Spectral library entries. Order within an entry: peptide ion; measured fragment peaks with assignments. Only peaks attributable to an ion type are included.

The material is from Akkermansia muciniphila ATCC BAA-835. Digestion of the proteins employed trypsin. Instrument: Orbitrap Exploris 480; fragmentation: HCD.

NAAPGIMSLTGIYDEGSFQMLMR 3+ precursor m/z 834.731
    101.071;28 (Imm-Q)
    120.081;47 (Imm-F)
    136.076;91 (Imm-Y)
    175.119;43 (y(1))
    186.087;87 (b(2))
    257.124;60 (b(3))
    268.165;27 (int(PGI))
    306.160;34 (y(2))
    419.242;31 (y(3))
    549.760;31 (y(9)^2)
    550.282;43 (y(4))
    678.344;47 (y(5))
    825.413;37 (y(6))
    912.446;37 (y(7))
    969.461;100 (y(8))
    1098.510;51 (y(9))
    1213.527;61 (y(10))
    1376.607;68 (y(11))
Estimated confidence: secure, 99%